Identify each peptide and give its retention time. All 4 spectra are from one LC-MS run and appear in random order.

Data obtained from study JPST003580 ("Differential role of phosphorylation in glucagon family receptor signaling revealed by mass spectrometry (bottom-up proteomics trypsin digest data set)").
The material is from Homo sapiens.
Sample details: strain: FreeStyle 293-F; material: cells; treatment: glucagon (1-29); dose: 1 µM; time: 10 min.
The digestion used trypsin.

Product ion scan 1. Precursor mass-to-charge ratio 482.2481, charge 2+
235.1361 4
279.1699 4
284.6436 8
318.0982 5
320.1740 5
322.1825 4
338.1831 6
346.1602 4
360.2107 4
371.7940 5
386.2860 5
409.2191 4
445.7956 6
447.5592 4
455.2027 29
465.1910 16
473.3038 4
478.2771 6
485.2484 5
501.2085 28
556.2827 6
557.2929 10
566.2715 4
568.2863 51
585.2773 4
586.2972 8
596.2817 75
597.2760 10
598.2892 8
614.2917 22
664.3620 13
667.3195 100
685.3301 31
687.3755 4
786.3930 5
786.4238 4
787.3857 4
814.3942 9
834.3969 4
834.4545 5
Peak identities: y2 279.17, internal SHI-H2O 320.17, internal SHI 338.18, internal SHIA 409.22, internal FSHI 485.25, b4 501.21, a5 586.30, b5-H2O 596.28, b5 614.29, b6-H2O 667.32, b6 685.33, y6 687.38, b7-H2O 814.39, y7 834.45
Top candidate: EFSHIAFL (confidence 99%)
Elution time: 55.9 minutes

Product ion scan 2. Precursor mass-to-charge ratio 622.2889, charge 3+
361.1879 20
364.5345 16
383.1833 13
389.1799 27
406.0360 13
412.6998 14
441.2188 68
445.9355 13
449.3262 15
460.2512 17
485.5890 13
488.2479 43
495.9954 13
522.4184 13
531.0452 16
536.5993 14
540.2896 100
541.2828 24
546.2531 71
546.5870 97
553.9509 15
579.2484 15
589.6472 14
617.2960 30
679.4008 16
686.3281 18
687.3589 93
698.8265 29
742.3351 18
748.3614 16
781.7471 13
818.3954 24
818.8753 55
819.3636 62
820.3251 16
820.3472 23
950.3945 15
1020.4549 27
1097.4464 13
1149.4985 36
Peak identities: internal PGSF 389.18, y3 441.22, internal PGSFV 488.25, y4 540.29, y14(3+) 546.25, y14(3+) 13C 546.59, b6 617.30, y5 687.36, y6 818.40, y14(2+) 818.88, y8 1020.45, y9 1149.50
Top candidate: LDPGSFVESDMFVEHR (confidence 99%)
Elution time: 55.0 minutes

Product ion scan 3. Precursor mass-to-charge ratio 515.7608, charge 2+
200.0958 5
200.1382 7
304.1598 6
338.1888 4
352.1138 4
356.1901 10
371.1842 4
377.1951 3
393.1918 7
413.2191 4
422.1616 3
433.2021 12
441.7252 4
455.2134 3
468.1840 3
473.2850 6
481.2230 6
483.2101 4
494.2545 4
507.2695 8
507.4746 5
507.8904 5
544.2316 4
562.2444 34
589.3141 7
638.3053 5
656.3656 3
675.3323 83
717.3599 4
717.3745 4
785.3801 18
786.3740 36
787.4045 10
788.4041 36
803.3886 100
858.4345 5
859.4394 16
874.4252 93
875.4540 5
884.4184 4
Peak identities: a2 200.14, y2 304.16, b3 356.19, y6-H2O(2+) 393.19, y3 433.20, y4-H2O 544.23, y4 562.24, y5 675.33, y6-H2O 785.38, y6 803.39, y7 874.43
Top candidate: [Carbamidomethyl]-VAQLEEER (confidence 85%)
Elution time: 20.0 minutes

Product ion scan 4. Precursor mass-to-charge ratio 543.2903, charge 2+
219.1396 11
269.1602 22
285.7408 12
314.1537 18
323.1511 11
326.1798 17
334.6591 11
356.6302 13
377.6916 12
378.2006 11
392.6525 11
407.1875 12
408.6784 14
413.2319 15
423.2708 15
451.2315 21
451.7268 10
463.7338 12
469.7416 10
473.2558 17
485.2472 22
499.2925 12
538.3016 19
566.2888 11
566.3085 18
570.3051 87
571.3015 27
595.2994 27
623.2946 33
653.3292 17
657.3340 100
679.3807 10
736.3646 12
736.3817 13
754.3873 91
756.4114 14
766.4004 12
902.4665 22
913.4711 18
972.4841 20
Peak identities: y2 269.16, y3 326.18, y7(2+) 377.69, y8(2+) 451.23, y4 473.26, y5 570.31, internal PSPFGH 623.29, y6 657.33, y7-H2O 736.38, y7 754.39, y9 972.48
Top candidate: LAFPSPFGHL (confidence 99%)
Elution time: 63.1 minutes